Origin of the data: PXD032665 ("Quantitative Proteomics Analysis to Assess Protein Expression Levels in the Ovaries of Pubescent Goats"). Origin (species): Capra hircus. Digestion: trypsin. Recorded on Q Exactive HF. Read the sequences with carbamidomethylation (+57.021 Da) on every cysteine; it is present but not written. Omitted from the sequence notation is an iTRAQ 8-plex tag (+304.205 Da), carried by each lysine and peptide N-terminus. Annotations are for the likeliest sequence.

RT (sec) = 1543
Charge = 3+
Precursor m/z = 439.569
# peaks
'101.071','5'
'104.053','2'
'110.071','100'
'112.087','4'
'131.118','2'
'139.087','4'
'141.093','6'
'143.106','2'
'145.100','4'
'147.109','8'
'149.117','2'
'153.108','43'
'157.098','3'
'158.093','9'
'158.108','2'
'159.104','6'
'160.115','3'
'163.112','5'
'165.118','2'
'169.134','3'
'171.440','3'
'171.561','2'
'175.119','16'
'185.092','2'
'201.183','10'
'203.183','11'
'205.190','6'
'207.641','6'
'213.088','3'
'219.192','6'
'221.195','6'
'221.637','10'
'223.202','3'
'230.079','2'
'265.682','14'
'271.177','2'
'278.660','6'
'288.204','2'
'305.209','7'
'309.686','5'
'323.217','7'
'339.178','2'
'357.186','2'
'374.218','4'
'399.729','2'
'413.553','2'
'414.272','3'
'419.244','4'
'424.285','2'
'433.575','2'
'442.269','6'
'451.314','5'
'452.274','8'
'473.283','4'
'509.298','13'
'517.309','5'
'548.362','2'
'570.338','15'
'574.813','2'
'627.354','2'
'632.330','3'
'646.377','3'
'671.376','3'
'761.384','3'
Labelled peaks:
104.053: immonium M
110.071: immonium H
112.087: immonium R-NH3
158.093: y1-NH3
175.119: y1
221.637: b1 2+
271.177: y2-NH3
278.660: b2 2+
288.204: y2
305.209: whole tag
414.272: a1
419.244: y3
433.575: p-H2O 3+
442.269: b1
646.377: y5
761.384: y6
ID: HNDNIMLR
Posterior probability: 90%
Mods: only the fixed ones
Chemical formula: C48[13C]7H93N18[15N]O16S
Calculated monoisotopic mass: 1315.6974 Da
Backbone bonds with an ion: 6 of 7
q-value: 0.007
Measured neutral mass: 1315.685 Da
Order not shown by the fragments: N4-I5